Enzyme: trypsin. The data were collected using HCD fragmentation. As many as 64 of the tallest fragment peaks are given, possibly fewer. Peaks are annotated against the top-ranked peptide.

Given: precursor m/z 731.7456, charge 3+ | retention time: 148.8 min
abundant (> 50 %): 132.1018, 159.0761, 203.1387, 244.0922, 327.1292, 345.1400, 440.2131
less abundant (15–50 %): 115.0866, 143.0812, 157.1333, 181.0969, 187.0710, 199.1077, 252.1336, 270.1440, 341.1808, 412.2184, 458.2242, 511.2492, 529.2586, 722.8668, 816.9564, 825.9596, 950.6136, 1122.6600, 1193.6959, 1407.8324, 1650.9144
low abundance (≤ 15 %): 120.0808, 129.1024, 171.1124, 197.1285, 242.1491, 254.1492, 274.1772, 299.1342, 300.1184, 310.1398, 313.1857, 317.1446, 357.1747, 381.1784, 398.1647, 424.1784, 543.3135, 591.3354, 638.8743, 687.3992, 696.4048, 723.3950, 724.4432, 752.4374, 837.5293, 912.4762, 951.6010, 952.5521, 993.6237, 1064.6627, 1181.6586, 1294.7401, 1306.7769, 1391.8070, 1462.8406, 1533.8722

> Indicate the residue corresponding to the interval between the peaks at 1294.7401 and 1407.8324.
The gap amounts to 113.0923; the matching residue is leucine or isoleucine (L/I) at residue mass 113.0841.

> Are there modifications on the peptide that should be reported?
No.

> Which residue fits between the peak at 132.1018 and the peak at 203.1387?
The gap equals 71.0369 and corresponds to alanine (A), which has a residue mass of 71.0371.

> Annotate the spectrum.
int. AA-CO	115.0866
y1+	132.1018
int. AA	143.0812
a2+	159.0761
int. GL	171.1124
int. PT-H2O	181.0969
b2+	187.0710
int. PT	199.1077
y2+	203.1387
int. IAG	242.1491
b3+	244.0922
int. PTA-H2O	252.1336
int. PTA	270.1440
y3+	274.1772
a4+	317.1446
b4-H2O+	327.1292
int. PTAA	341.1808
b4+	345.1400
int. INE	357.1747
int. PTAAA	412.2184
b5-H2O+	440.2131
b5+	458.2242
b6-H2O+	511.2492
b6+	529.2586
y6+	543.3135
b12++	591.3354
b13-H2O++	638.8743
b15-H2O++	752.4374
b16-H2O++	816.9564
b16++	825.9596
b10+	912.4762
b12+	1181.6586
b13+	1294.7401
b14+	1407.8324
b16+	1650.9144

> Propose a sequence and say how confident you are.
DAGTIAGLNVLRIINEPTAAAI
Estimated probability: 0.99

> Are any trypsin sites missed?
1: after R12.

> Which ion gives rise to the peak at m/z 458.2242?
m/z 458.2242 = b5+; the first 5 residues (DAGTI), charge 1+.

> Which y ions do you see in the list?
y1, y2, y3 and y6.

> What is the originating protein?
Heat shock cognate 71 kDa protein (HSPA8, P11142), residues 160 to 181.